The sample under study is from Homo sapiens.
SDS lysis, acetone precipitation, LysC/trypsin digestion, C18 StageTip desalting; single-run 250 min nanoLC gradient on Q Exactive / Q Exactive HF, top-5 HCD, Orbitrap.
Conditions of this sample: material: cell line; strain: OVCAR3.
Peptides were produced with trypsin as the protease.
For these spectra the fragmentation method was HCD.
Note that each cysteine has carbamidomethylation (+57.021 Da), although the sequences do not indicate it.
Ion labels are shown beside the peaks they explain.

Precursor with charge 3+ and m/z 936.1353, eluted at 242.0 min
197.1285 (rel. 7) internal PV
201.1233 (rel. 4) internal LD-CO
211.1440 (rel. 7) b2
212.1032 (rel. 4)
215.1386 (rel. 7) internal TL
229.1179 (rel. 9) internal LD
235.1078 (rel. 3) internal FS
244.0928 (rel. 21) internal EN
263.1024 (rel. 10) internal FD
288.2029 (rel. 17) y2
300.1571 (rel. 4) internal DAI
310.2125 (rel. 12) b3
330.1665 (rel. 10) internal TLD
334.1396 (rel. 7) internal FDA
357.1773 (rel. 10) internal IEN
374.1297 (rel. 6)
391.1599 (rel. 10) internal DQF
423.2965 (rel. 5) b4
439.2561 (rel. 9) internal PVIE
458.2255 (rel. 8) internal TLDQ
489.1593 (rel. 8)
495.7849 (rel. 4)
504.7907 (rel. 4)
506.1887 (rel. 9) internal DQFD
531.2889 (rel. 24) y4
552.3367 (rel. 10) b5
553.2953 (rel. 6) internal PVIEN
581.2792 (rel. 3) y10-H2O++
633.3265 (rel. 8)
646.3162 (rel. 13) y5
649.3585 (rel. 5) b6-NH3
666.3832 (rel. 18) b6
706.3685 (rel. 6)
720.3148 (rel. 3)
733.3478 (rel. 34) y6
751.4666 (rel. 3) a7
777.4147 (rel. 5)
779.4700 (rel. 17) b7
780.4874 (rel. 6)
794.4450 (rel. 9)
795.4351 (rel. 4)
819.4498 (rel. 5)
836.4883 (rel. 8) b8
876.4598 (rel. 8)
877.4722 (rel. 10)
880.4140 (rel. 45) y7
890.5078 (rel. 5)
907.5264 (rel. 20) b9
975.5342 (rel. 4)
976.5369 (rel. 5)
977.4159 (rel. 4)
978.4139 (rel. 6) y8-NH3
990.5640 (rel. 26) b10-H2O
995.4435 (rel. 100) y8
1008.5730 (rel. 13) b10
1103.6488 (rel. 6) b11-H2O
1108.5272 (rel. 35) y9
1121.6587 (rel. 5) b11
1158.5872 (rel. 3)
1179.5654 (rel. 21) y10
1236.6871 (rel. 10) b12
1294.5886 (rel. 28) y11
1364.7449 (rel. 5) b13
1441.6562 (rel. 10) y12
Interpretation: IPVIENLGATLDQFDAIDFSDNEIR at M+1
Confidence: favoured, 80%
Other contenders: IPVIENLGATLDQ[Deamidated]FDAIDFSDNEIR [outside chance, 10%]
The 1 Da shift has two readings: isotope or deamidation.
From protein: U2 small nuclear ribonucleoprotein A' (SNRPA1, P09661)
Species: Homo sapiens
Measured neutral mass: 2805.384 Da (M+1 peak)